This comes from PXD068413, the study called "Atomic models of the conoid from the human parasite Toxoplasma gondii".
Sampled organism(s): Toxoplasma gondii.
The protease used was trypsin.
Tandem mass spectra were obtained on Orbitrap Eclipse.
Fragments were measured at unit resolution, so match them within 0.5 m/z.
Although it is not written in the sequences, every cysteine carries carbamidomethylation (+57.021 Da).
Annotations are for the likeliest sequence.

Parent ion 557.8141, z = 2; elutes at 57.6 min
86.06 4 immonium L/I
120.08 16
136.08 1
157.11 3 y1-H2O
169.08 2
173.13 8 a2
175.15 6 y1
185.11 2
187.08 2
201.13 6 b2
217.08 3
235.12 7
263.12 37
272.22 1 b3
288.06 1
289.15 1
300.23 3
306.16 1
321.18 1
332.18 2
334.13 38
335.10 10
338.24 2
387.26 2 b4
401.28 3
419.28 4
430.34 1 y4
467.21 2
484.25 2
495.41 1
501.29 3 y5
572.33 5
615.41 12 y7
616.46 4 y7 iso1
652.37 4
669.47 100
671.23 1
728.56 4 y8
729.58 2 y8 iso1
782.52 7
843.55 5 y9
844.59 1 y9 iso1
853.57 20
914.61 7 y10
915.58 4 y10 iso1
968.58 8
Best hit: SLADLGGAALAR 0.90
Modified residues: none
Precursor error: -0.5 ppm
Matched intensity: 21%
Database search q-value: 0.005
From protein: Thioredoxin domain-containing protein (TGME49_258826, S8F409)
Species: Toxoplasma gondii
Measured neutral mass: 1113.614 Da